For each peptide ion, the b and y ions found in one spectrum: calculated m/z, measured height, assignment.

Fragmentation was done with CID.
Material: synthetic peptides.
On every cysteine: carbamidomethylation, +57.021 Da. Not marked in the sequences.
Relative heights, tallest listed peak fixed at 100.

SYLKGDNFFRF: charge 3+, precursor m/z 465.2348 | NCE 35
moz=166.086, rel=6, label=y1
moz=235.132, rel=1, label=y3(2+)
moz=246.644, rel=1, label=b4(2+)
moz=251.103, rel=17, label=b2
moz=308.666, rel=4, label=y4(2+)
moz=322.187, rel=8, label=y2
moz=332.669, rel=1, label=b6(2+)
moz=364.187, rel=2, label=b3
moz=365.687, rel=1, label=y5(2+)
moz=389.690, rel=2, label=b7(2+)
moz=423.201, rel=1, label=y6(2+)
moz=451.711, rel=1, label=y7(2+)
moz=463.224, rel=1, label=b8(2+)
moz=469.256, rel=6, label=y3
moz=492.282, rel=1, label=b4
moz=515.759, rel=9, label=y8(2+)
moz=549.303, rel=1, label=b5
moz=572.301, rel=100, label=y9(2+)
moz=614.809, rel=41, label=b10(2+)
moz=616.324, rel=4, label=y4
moz=653.833, rel=5, label=y10(2+)
moz=664.330, rel=1, label=b6
moz=730.367, rel=1, label=y5
moz=778.373, rel=6, label=b7
moz=845.394, rel=1, label=y6
moz=902.416, rel=1, label=y7
moz=925.441, rel=1, label=b8

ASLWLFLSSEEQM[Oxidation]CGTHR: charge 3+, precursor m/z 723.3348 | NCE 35
moz=272.160, rel=2, label=b3
moz=389.160, rel=2, label=y6(2+)
moz=413.226, rel=3, label=y3
moz=453.189, rel=2, label=y7(2+)
moz=458.240, rel=9, label=b4
moz=470.247, rel=1, label=y4
moz=517.711, rel=2, label=y8(2+)
moz=571.324, rel=12, label=b5
moz=582.232, rel=6, label=y9(2+)
moz=625.748, rel=21, label=y10(2+)
moz=630.278, rel=4, label=y5
moz=669.264, rel=36, label=y11(2+)
moz=718.392, rel=1, label=b6
moz=777.313, rel=1, label=y6
moz=799.340, rel=98, label=y13(2+)
moz=831.476, rel=7, label=b7
moz=855.882, rel=100, label=y14(2+)
moz=905.372, rel=1, label=y7
moz=918.508, rel=4, label=b8
moz=948.922, rel=99, label=y15(2+)
moz=997.443, rel=2, label=b17(2+)
moz=1005.464, rel=17, label=y16(2+)
moz=1005.540, rel=17, label=b9
moz=1034.414, rel=1, label=y8
moz=1048.980, rel=6, label=y17(2+)
moz=1134.583, rel=1, label=b10
moz=1163.457, rel=1, label=y9
moz=1250.489, rel=1, label=y10
moz=1263.626, rel=1, label=b11

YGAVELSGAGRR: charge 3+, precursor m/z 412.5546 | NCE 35
moz=166.114, rel=1, label=y2(2+)
moz=175.119, rel=1, label=y1
moz=221.092, rel=22, label=b2
moz=230.143, rel=1, label=y4(2+)
moz=258.654, rel=2, label=y5(2+)
moz=292.129, rel=12, label=b3
moz=302.170, rel=4, label=y6(2+)
moz=331.220, rel=1, label=y2
moz=358.712, rel=19, label=y7(2+)
moz=388.242, rel=1, label=y3
moz=391.198, rel=5, label=b4
moz=423.233, rel=28, label=y8(2+)
moz=459.279, rel=1, label=y4
moz=472.767, rel=40, label=y9(2+)
moz=508.286, rel=100, label=y10(2+)
moz=516.300, rel=1, label=y5
moz=520.240, rel=1, label=b5
moz=531.272, rel=1, label=b11(2+)
moz=536.797, rel=80, label=y11(2+)
moz=603.332, rel=1, label=y6
moz=633.324, rel=1, label=b6
moz=716.416, rel=1, label=y7
moz=720.356, rel=1, label=b7
moz=777.378, rel=1, label=b8
moz=848.415, rel=1, label=b9